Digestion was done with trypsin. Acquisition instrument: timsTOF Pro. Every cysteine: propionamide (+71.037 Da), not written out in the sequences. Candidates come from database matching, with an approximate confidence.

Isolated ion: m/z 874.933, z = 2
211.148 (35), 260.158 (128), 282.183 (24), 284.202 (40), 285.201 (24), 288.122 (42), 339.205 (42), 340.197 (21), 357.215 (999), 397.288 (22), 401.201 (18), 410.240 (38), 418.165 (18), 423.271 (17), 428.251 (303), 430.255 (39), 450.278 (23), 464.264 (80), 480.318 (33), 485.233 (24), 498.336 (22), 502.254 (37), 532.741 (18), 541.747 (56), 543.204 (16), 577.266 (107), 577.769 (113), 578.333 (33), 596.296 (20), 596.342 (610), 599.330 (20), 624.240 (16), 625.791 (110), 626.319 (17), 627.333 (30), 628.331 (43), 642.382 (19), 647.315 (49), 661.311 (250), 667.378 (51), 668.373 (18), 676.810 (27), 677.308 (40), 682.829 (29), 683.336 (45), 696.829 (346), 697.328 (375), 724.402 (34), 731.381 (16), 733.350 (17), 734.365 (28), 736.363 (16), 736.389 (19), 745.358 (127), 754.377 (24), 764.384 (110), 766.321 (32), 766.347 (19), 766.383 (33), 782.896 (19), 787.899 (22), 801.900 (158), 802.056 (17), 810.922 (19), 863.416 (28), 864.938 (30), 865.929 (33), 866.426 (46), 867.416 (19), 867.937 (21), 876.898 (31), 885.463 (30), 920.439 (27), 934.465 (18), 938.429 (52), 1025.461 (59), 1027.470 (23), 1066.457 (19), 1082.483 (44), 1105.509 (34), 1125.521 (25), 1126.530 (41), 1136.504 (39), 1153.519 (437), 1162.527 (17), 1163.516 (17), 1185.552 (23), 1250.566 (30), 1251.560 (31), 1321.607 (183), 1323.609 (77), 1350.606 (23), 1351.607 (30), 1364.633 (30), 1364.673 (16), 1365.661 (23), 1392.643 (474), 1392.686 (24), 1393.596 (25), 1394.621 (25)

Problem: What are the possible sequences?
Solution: LNVHYHCSGAPAAPLQ
Probability correct: 0.99

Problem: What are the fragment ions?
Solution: 260.158 y(2)+, 357.215 y(3)+, 428.251 y(4)+, 596.342 y(6)+, 667.378 y(7)+, 724.402 y(8)+, 464.264 b(4)+, 627.333 b(5)+, 764.384 b(6)+, 938.429 b(7)+, 1025.461 b(8)+, 1082.483 b(9)+, 541.747 b(9)++, 1153.519 b(10)+, 577.266 b(10)++, 1250.566 b(11)+, 625.791 b(11)++, 1321.607 b(12)+, 661.311 b(12)++, 1392.643 b(13)+, 696.829 b(13)++, 745.358 b(14)++, 801.900 b(15)++, 339.205 y(3)-H2O+, 410.240 y(4)-H2O+, 1105.509 y(11)-NH3+, 532.741 b(9)-H2O++, 1136.504 b(10)-NH3+, 736.363 b(14)-H2O++, 599.330 a(5)+, 736.389 a(6)+, 1125.521 a(10)+, 865.929 prec-H2O++, 866.426 prec-NH3++, 282.183 int(APL), 577.769 b(10)++ isotope, 697.328 b(13)++ isotope, 1251.560 b(11)+ isotope

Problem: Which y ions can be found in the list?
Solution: y2, y3, y4, y6, y7 and y8.

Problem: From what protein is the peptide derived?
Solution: Calcium/calmodulin-dependent protein kinase type II subunit gamma (CAMK2G, Q13555), residues 543 to 558.

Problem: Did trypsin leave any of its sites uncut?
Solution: Count: 0.